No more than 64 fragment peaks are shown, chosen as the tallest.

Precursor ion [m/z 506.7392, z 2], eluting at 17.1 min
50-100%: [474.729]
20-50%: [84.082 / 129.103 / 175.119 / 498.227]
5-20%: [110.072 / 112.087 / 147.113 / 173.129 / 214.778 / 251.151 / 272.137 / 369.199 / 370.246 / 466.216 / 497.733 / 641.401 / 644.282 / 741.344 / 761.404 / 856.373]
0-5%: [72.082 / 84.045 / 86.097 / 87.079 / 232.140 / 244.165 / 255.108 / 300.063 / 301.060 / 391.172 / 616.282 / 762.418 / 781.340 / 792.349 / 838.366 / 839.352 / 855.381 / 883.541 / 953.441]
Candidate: RDWGEHGR - confident
Elemental formula: C42H61N17O13 | Error: +0.4 ppm | Backbone bonds with an ion: 5 of 7 | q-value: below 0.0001 | Protein match: Scaffold attachment factor B1 (Safb, D3YXK2) | Residues: 840-847 | Taxon: Mus musculus | Neutral mass: 1011.464 Da | Order not fixed by the main ion series: W3-E5
Ions assigned:
m/z 498.227: prec-NH3++
m/z 175.119: y1
m/z 110.072: H immonium
m/z 369.199: y3
m/z 741.344: y6
m/z 112.087: R-NH3 immonium
m/z 272.137: b2
m/z 644.282: b5
m/z 497.733: prec-H2O++
m/z 856.373: y7
m/z 232.140: y2
m/z 391.172: b6++
m/z 616.282: a5
m/z 838.366: b7
m/z 255.108: b2-NH3
m/z 839.352: y7-NH3
m/z 781.340: b6
m/z 84.045: E-H2O immonium

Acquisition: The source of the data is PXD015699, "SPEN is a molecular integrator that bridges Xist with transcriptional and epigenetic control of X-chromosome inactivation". Sample origin: Mus musculus. Recorded for this sample: material: nuclear extract; extract: GFP-trap immunoprecipitate. The enzyme used for digestion was trypsin. Setup: Q Exactive HF-X, HCD.